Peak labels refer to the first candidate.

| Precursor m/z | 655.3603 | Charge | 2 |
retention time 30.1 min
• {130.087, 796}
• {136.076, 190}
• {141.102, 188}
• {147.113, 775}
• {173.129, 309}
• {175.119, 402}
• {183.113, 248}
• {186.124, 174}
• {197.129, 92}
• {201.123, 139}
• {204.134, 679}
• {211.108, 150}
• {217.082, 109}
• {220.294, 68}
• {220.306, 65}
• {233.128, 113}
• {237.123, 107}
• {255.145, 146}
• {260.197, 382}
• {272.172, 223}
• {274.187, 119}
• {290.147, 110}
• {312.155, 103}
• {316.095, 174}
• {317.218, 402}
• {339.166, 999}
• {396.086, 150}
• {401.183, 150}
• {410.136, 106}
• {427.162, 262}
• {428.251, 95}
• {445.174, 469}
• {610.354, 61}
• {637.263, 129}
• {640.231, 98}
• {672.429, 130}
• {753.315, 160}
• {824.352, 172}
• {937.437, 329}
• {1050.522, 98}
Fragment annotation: 147.113 is y_1; 260.197 is y_2; 672.429 is y_6; 201.123 is b_2; 753.315 is b_7; 937.437 is b_9; 1050.522 is b_10; 130.087 is y_1-NH3; 183.113 is b_2-H2O; 312.155 is b_3-H2O; 173.129 is a_2
Best match: ISENGHDIALIK
Confidence: high, 99%
Modified residues: none
Formula: C57H96N16O19
Monoisotopic mass: 1308.7038 Da
Mass error: +1.7 ppm
Intensity explained: 36%
Cleavages seen: 6 of 11
Order taken from the database: I1-S2, E3-H6, I8-A9

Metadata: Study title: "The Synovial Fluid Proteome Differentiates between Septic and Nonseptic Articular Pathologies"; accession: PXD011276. In terms of species, the sample is from Equus caballus. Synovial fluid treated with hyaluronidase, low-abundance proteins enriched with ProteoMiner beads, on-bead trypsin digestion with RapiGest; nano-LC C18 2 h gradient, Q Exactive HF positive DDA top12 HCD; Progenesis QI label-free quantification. Sample details: material: synovial fluid; health: osteoarthritis; extract: ProteoMiner low-abundance protein enrichment, on-bead tryptic digest. Proteins were digested with trypsin.